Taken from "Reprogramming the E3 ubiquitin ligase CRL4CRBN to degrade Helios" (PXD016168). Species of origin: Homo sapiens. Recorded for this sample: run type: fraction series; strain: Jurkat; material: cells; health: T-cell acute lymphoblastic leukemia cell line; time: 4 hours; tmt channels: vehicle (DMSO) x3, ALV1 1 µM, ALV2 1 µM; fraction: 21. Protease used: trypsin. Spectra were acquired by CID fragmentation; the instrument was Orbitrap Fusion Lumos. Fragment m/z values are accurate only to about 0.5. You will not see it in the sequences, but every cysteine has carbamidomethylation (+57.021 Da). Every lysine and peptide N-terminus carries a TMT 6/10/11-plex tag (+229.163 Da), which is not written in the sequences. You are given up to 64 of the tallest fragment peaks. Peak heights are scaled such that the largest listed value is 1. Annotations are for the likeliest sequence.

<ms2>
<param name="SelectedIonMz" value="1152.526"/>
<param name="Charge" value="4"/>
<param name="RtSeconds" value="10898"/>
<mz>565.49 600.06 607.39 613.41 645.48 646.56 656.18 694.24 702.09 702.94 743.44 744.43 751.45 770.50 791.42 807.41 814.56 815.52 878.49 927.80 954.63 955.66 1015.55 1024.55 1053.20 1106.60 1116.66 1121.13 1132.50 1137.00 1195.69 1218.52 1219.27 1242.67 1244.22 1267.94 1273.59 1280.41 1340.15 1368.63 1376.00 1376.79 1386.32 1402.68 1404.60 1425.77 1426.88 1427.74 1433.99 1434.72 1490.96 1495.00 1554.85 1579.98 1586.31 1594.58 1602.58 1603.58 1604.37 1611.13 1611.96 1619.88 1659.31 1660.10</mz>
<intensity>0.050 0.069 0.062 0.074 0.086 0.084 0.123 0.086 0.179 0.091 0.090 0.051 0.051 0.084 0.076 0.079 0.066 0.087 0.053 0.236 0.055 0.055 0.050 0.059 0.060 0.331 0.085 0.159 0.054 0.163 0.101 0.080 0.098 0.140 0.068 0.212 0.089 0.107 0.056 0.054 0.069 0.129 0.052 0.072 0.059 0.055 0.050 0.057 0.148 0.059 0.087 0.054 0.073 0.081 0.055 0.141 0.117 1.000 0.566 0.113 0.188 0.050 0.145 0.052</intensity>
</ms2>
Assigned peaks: 607.39 [y3], 770.50 [y4], 954.63 [y6], 1368.63 [y10], 1425.77 [y11], 1619.88 [y13], 1659.31 [y28^2], 1106.60 [y28^3], 807.41 [b5], 878.49 [b6], 1015.55 [b7], 815.52 [b12^2], 1273.59 [b9-NH3], 1611.13 [b27-H2O^2], 1267.94 [y21^2 or y32^3], 1426.88 [y11 isotope]
Possible peptides:
1) VSM(ox)EDAHN(deam)CIPELDSETAMFSVYDGHGGEEVALYCAK, very low
2) VSM(ox)EDAHNCIPELDSETAMFSVYDGHGGEEVALYCAK selected as M+1, very low
Deamidation and a 13C precursor both add about 1 Da.
Observed mass: 4606.075 Da